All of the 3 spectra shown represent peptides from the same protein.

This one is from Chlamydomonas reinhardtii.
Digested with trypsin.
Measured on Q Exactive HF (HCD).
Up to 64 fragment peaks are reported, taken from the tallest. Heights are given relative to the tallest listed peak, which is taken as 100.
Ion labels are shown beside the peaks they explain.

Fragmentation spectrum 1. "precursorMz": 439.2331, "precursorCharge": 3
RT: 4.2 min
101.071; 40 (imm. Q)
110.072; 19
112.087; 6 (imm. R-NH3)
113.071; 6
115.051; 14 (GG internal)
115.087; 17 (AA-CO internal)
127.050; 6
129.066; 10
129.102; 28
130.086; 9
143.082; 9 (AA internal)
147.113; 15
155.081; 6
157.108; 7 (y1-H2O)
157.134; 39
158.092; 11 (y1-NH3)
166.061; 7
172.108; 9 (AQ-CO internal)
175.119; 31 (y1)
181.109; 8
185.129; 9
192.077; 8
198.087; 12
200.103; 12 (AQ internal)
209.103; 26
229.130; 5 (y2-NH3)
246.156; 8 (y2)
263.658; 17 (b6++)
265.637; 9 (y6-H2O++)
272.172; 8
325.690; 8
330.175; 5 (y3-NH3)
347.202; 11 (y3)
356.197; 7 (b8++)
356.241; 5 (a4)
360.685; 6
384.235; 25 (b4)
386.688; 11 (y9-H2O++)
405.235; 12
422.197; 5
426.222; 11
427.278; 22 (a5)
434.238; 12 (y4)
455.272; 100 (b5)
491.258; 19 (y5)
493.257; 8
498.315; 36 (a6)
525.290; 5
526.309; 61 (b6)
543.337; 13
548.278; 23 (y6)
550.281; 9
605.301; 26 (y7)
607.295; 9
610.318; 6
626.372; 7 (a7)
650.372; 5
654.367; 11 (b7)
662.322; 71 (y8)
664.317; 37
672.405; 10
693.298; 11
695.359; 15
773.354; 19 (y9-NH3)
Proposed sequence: RGVAAAQGGGGSTAR (very high)

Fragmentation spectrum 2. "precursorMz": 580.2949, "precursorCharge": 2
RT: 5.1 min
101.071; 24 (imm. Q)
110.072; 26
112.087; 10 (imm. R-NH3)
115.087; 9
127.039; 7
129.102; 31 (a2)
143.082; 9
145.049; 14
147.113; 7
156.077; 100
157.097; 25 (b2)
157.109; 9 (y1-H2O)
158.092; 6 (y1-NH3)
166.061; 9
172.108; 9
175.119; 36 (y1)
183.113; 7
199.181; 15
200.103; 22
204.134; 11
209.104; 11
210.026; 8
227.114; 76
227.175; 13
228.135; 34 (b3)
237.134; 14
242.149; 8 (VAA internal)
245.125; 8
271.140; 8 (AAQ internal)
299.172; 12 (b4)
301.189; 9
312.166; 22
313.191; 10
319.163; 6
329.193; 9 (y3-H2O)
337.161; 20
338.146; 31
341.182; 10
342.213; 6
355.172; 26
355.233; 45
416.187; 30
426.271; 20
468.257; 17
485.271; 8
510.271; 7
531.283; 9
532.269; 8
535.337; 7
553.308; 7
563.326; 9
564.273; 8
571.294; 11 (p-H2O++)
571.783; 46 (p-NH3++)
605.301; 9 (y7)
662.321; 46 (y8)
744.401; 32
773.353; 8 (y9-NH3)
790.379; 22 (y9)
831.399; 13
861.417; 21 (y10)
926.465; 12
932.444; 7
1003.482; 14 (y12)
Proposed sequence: GVAAAQGGGGSTAR (very high)

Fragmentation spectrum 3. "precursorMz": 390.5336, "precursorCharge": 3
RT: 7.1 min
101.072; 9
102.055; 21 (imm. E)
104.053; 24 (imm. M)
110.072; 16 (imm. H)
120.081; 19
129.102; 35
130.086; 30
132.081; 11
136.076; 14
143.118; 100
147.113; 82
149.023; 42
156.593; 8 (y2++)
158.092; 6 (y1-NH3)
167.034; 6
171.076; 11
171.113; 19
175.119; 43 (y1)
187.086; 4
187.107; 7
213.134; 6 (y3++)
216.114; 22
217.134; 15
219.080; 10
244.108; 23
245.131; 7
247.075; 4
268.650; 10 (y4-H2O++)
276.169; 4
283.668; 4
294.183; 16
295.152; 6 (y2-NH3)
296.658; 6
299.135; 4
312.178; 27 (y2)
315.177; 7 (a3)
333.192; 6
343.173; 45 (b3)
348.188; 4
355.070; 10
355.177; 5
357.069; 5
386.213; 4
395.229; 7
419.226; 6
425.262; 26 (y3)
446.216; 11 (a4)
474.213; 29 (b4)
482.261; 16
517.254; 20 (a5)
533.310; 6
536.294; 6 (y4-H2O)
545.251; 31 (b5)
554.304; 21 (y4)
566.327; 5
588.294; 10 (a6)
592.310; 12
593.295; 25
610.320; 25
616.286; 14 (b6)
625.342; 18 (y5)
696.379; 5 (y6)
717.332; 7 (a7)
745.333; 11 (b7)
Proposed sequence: RGEMAAEIHR (very high)

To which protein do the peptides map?
Uncharacterized protein (CHLRE_04g216000v5, A0A2K3DTQ6).

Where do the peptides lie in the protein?
RGVAAAQGGGGSTAR (333-347), GVAAAQGGGGSTAR (334-347), RGEMAAEIHR (669-678).

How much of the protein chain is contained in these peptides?
25/897 residues (3%).